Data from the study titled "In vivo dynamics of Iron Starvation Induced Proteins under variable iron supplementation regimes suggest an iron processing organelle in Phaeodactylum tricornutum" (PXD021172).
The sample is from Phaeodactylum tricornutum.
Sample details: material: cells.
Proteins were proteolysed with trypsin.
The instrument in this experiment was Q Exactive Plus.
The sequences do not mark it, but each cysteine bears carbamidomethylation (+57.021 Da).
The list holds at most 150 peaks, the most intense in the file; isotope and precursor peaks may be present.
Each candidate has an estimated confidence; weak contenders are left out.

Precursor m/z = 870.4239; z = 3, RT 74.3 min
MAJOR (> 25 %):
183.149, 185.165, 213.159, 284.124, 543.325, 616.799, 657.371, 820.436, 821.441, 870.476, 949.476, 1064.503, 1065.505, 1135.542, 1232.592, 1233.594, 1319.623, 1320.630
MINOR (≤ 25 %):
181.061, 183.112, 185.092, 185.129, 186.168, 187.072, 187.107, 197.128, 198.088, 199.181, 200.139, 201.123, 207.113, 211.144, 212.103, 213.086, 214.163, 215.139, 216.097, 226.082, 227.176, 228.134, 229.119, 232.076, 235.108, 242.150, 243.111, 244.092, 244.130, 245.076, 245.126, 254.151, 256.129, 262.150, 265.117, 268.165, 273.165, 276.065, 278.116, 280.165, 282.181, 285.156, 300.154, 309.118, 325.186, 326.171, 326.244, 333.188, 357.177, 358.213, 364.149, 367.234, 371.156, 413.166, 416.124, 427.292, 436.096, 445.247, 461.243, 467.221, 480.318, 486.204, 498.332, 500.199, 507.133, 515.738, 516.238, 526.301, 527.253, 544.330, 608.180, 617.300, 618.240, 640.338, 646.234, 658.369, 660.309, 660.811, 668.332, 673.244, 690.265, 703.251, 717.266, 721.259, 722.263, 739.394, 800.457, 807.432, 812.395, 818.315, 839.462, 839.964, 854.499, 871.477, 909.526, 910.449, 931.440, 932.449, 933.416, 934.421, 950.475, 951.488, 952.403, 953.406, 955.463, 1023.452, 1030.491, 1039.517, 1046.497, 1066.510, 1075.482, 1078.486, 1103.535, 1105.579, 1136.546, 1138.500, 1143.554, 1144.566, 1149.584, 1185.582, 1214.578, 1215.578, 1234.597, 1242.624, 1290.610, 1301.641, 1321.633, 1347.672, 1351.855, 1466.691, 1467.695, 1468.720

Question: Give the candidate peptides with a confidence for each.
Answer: LVLTACCDPLFSPADEYNPLASR
ID confidence: 0.90

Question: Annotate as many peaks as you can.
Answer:
ion	m/z
PL-CO internal	183.15
SP internal	185.09
LA internal	185.13
a2	185.17
a2 13C	186.17
AD internal	187.07
LT-H2O internal	197.13
FS-CO internal	207.11
PL internal	211.14
NP internal	212.10
DP internal	213.09
b2	213.16
b2 13C	214.16
LT internal	215.14
AC internal	232.08
FS internal	235.11
DE internal	245.08
y2-NH3	245.13
SPA internal	256.13
y2	262.15
CD internal	276.07
YN internal	278.12
PLA internal	282.18
PAD internal	284.12
NPL internal	325.19
DPL internal	326.17
b3	326.24
y3	333.19
PLF internal	358.21
SPAD internal	371.16
PADE internal	413.17
b4	427.29
CCD internal	436.10
PLFS internal	445.25
b5-H2O	480.32
CDPL internal	486.20
b5	498.33
ACCD internal	507.13
y5-NH3	526.30
y5	543.33
y5 13C	544.33
y11++	616.80
y11++ 13C	617.30
y6	657.37
y6 13C	658.37
y12++	660.31
y12++ 13C	660.81
y7	820.44
y7 13C	821.44
b8	933.42
b8 13C	934.42
y8	949.48
y8 13C	950.48
y9-H2O	1046.50
y9	1064.50
y9 13C	1065.51
y9 13C2	1066.51
y10	1135.54
y10 13C	1136.55
b10	1143.55
b10 13C	1144.57
y11-H2O	1214.58
y11-NH3	1215.58
y11	1232.59
y11 13C	1233.59
y11 13C2	1234.60
b11	1290.61
y12	1319.62
y12 13C	1320.63
y12 13C2	1321.63
y13	1466.69
y13 13C	1467.70